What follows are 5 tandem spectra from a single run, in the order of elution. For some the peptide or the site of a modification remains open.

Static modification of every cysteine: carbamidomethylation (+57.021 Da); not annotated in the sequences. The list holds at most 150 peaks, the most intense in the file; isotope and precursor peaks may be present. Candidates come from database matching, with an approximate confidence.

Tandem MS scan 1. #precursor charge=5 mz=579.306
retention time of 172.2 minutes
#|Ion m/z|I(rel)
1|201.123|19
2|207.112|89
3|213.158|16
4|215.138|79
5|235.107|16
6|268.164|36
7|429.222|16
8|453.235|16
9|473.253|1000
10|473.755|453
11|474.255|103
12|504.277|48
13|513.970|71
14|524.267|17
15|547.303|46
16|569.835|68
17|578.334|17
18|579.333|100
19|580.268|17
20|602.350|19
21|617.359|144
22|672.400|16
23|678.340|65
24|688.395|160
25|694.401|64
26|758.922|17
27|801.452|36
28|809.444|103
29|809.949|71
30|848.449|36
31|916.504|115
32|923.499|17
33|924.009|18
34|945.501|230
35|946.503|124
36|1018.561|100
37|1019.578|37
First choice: TGRNPSQAYADLTEALGKPFATRVEAK as its M+1 isotope (very likely, 85%)
Fragment assignments: [(201.123, "y2-NH3"), (429.222, "b4"), (694.401, "y13++"), (758.922, "y14++"), (809.444, "y15++"), (809.949, "y15++ 13C"), (923.499, "y17++"), (924.009, "y17++ 13C"), (1018.561, "y9")]

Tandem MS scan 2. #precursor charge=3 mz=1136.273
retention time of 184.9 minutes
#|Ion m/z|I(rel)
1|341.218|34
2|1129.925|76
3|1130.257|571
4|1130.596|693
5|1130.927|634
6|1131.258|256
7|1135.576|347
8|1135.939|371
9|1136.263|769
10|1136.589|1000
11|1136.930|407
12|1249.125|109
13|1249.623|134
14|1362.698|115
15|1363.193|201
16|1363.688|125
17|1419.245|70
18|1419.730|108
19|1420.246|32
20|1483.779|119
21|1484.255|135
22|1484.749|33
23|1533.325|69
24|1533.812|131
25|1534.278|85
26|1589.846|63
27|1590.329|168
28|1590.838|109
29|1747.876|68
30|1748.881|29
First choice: QVIVEINLSHNTNLEGLHDIYIPTYRPTR as its M+1 isotope (toss-up, 60%)
Fragment assignments: [(341.218, "b3"), (1129.925, "p-H2O+++"), (1130.257, "p-NH3+++"), (1130.596, "p-NH3+++ 13C"), (1130.927, "p-NH3+++ 13C2"), (1131.258, "p-NH3+++ 13C3"), (1135.939, "p+++"), (1249.125, "y21++"), (1249.623, "y21++ 13C"), (1362.698, "y23++"), (1363.193, "y23++ 13C"), (1363.688, "y23++ 13C2"), (1419.245, "y24++"), (1483.779, "y25++"), (1533.325, "y26++"), (1589.846, "y27++")]

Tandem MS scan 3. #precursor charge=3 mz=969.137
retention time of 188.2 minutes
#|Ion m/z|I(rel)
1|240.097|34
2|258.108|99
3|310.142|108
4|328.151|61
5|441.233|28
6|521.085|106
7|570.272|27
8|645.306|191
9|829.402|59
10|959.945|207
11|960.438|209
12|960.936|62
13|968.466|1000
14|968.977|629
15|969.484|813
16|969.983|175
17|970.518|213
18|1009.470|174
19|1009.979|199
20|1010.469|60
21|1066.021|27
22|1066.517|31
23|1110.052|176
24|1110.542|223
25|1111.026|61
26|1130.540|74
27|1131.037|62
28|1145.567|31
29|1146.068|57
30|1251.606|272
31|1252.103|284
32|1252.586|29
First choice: M[+15.9949]NHLAFVKDPDGYWVEVIQPTELEG as its M+2 isotope (toss-up, 55%) or M[+15.9949]NHLAFVKDPDGYWVEVIQ[+0.9840]PTELEG as its M+1 isotope (long shot, 5%)
Fragment assignments, taking the likeliest candidate: [(310.142, "PTE-H2O internal"), (328.151, "PTE internal"), (441.233, "PTEL internal"), (645.306, "y6"), (829.402, "b7"), (959.945, "b16++"), (960.438, "b16++ 13C"), (960.936, "b16++ 13C2"), (968.466, "p+++"), (1009.470, "b17++"), (1009.979, "b17++ 13C"), (1066.021, "b18++"), (1066.517, "b18++ 13C")]

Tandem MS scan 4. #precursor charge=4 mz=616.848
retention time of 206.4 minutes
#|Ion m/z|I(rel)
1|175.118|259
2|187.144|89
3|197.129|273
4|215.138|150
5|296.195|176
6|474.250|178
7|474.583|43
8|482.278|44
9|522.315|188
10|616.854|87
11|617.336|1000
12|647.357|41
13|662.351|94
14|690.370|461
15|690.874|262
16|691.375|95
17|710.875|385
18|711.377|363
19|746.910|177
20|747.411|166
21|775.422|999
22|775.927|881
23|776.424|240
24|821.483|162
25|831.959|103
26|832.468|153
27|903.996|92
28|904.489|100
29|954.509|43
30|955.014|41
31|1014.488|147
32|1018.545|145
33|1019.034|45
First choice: ITVLGATGSIGLSTLDVIARHPDR as its M+2 isotope (very likely, 90%)
Fragment assignments: [(175.118, "y1"), (187.144, "a2"), (197.129, "b2-H2O"), (215.138, "b2"), (296.195, "b3-H2O"), (482.278, "y8++"), (662.351, "y5-H2O"), (690.370, "y12++"), (690.874, "y12++ 13C"), (691.375, "y12++ 13C2"), (746.910, "y13++"), (747.411, "y13++ 13C"), (775.422, "y14++"), (775.927, "y14++ 13C"), (776.424, "y14++ 13C2"), (831.959, "y15++"), (832.468, "y15++ 13C"), (903.996, "y17++"), (954.509, "y18++"), (955.014, "y18++ 13C"), (1018.545, "y20++")]

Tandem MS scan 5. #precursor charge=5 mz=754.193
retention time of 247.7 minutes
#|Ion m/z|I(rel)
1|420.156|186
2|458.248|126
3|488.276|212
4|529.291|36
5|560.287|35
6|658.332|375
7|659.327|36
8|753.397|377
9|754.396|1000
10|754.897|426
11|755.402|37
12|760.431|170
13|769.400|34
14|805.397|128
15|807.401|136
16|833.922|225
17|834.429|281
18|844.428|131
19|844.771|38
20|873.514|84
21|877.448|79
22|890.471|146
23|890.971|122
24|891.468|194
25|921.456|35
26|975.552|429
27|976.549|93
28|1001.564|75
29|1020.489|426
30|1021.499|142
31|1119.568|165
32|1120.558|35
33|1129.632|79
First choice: RMQIEFSQVVQGETDRLGLEM[+15.9949]TAQQIYSLLHK as its M+2 isotope (very likely, 90%)
Fragment assignments: [(529.291, "b4"), (560.287, "b9++"), (658.332, "b5"), (760.431, "y6"), (805.397, "b6"), (873.514, "y7"), (1001.564, "y8"), (1020.489, "b8"), (1021.499, "b8 13C"), (1119.568, "b9"), (1129.632, "y9")]

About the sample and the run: The origin of the sample is Pseudomonas putida KT2440. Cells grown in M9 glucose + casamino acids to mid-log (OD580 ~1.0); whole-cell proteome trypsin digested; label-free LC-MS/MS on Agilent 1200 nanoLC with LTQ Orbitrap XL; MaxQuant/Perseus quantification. Conditions of this sample: strain: PaW85 (KT2440 isogenic); material: whole cells; genotype: truA deletion; medium: M9 glucose + casamino acids; time: mid-log phase. The digest was prepared with trypsin. The spectra were recorded on LTQ Orbitrap XL.